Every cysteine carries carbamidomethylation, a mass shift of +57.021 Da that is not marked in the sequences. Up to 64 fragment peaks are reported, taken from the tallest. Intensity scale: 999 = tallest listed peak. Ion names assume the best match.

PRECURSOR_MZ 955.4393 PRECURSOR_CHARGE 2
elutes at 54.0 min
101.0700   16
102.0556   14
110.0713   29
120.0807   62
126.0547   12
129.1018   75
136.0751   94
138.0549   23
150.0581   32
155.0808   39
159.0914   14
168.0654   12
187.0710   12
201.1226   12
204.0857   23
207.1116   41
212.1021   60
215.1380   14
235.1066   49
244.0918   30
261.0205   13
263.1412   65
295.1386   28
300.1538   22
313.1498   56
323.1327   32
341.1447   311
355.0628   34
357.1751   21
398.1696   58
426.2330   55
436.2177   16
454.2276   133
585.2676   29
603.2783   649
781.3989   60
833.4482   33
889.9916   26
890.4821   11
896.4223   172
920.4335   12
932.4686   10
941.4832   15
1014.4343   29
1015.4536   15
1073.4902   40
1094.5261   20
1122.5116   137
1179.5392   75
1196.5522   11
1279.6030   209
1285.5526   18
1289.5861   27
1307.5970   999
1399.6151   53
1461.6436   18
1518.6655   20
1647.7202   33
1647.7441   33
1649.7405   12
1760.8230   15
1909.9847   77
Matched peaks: y1 = 150.0581, y2 = 263.1412, y6 = 603.2783, y13 = 1399.6151, b2 = 235.1066, b3 = 398.1696, b6 = 781.3989, b7 = 896.4223, b9 = 1122.5116, b10 = 1179.5392, b11 = 1307.5970, b15 = 1647.7441, b16 = 1760.8230, y6-H2O = 585.2676, b11-H2O = 1289.5861, a2 = 207.1116, a9 = 1094.5261, a11 = 1279.6030, internal-PG = 155.0808, internal-EG = 187.0710, internal-PGG = 212.1021, internal-GGE = 244.0918, internal-GEL = 300.1538, internal-PGGE = 341.1447, internal-GGEL = 357.1751, internal-PGGEL = 454.2276, imm. Q = 101.0700, imm. E = 102.0556, imm. F = 120.0807, imm. Y = 136.0751
Peptide candidates: {"SFYLNRDPEGQPGGELM": "99%"}
PTMs: none
Calculated monoisotopic mass: 1908.8676 Da
Error: -1.9 ppm
Backbone bonds with an ion: 10 of 16
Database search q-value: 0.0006
Neutral mass: 1908.864 Da
Order taken from the database: S1-F2, N5-R6, P8-E9, P12-E15

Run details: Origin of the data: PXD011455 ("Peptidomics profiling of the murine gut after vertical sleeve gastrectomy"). Sample species: Mus musculus. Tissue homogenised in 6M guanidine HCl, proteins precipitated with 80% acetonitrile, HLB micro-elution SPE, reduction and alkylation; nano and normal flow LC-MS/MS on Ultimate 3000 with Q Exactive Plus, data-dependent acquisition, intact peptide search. Recorded for this sample: extract: 80% acetonitrile supernatant, HLB solid phase extraction, reduced and alkylated peptides. These peptides were analyzed without prior protease digestion.